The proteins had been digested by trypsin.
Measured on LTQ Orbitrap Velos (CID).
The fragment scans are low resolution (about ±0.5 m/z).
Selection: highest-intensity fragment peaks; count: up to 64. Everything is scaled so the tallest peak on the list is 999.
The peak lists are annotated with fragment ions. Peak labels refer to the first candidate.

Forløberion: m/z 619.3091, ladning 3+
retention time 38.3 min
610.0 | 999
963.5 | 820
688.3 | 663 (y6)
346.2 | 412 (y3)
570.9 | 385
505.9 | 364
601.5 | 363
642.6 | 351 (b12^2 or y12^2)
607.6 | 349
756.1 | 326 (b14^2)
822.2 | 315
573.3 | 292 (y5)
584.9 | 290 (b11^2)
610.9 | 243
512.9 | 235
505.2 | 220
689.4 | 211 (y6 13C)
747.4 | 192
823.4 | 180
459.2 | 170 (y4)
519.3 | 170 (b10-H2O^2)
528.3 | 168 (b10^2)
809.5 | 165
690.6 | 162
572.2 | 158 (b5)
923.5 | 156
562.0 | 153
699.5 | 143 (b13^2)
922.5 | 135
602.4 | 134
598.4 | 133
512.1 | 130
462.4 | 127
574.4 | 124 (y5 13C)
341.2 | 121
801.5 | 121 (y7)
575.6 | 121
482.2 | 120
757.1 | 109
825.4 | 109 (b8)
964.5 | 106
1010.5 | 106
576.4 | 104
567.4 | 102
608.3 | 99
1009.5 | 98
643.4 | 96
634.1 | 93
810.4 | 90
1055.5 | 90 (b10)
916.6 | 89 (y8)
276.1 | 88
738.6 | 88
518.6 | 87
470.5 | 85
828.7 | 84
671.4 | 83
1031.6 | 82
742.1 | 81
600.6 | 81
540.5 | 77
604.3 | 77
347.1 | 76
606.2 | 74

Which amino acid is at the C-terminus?
Residue: arginine (R).

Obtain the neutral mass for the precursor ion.
1854.905 Da, found by subtracting 1.00728 from the m/z and multiplying the difference by 3.

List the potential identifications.
LKDSQGPVDDIDNLGNR, probability 0.99

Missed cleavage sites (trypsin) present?
Missed after K2; count 1.

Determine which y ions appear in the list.
y3, y4, y5, y6, y7 and y8.

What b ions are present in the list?
b5, b8, b10, b11, b13 and b14.

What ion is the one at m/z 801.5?
m/z 801.5 = y7; the last 7 residues (IDNLGNR), charge 1+.